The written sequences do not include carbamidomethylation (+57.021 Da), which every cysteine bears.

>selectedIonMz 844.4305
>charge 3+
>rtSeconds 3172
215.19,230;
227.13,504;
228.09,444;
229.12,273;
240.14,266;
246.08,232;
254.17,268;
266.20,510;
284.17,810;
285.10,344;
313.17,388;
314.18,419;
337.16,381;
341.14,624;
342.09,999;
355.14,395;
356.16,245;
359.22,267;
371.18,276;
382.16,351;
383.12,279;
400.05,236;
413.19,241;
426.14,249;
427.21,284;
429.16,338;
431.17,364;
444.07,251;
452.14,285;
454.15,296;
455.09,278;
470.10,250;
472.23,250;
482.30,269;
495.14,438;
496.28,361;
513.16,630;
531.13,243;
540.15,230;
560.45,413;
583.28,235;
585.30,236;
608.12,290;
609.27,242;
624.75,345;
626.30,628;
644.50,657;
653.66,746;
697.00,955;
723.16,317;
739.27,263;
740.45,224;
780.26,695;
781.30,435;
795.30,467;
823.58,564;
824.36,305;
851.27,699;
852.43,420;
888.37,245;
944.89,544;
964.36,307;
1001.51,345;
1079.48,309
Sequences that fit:
* TATGSLLIEGPVSPEDLAGYEFHK	low
* TATGSILIEGPVSPEDLAGYEFHK	low
Leucine and isoleucine cannot be told apart here.
Observed mass: 2530.270 Da
Ion assignments (top candidate):
284.17,y2
431.17,y3
560.45,y4
723.16,y5
780.26,y6
851.27,y7
426.14,y7²⁺
964.36,y8
1079.48,y9
540.15,y9²⁺
697.00,y12²⁺
795.30,y14²⁺
823.58,y15²⁺
888.37,y16²⁺
944.89,y17²⁺
531.13,b6
644.50,b7
413.19,y3-H2O
400.05,b5-H2O
739.27,b8-H2O
246.08,a3
266.20,y2-H2O or b6²⁺
781.30,y6 iso1
852.43,y7 iso1

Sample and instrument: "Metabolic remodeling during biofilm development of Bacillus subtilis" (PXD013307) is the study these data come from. Biological source: Bacillus subtilis subsp. subtilis NCIB 3610 = ATCC 6051 = DSM 10. The sample: strain: NCIB 3610; material: pellicle biofilm cells; time: 32 h. Enzyme: trypsin. Frag. method: HCD. Fragment masses are of low resolution, good to about 0.5 m/z.